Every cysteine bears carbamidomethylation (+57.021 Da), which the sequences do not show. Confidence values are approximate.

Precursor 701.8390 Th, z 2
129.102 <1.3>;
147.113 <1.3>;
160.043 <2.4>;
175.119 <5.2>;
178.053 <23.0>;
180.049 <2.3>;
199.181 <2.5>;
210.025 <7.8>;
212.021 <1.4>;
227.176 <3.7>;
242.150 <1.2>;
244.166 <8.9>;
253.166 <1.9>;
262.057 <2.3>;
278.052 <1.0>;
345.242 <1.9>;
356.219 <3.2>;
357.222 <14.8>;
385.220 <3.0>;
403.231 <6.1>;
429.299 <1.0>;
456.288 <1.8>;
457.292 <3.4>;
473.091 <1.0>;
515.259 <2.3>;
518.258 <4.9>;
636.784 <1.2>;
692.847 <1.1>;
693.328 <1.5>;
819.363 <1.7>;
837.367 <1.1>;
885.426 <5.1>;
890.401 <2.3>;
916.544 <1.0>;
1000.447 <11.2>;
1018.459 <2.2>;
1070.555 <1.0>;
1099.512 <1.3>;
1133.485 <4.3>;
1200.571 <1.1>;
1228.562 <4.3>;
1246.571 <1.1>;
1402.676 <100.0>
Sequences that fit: {"IRDQAWDDVER": 0.99}
Matched intensity: 68%
Backbone bonds with an ion: 8 of 10
Measured neutral mass: 1401.663 Da
Fragment annotation: [(175.119, "y1+"), (253.166, "b2-NH3+"), (357.222, "a3+"), (385.220, "b3+"), (403.231, "y3+"), (518.258, "y4+"), (636.784, "y10-NH3++"), (693.328, "precursor-NH3++"), (819.363, "y6+"), (885.426, "b7+"), (890.401, "y7+"), (1000.447, "b8+"), (1018.459, "y8+"), (1099.512, "b9+"), (1133.485, "y9+"), (1200.571, "a10+"), (1228.562, "b10+"), (1402.676, "precursor+")]

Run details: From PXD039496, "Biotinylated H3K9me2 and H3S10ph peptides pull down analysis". Organism of origin: Mus musculus. Sample details: strain: EGFP-SSC cell line; material: spermatogonial stem cell lysate; time: 48 h differentiation co-culture; extract: biotin-streptavidin peptide pull-down, on-bead digest. Peptides were generated by digestion with trypsin. The instrument was Orbitrap Fusion Lumos. Fragment m/z values are singly charged equivalents where a charge could be assigned, and as recorded otherwise.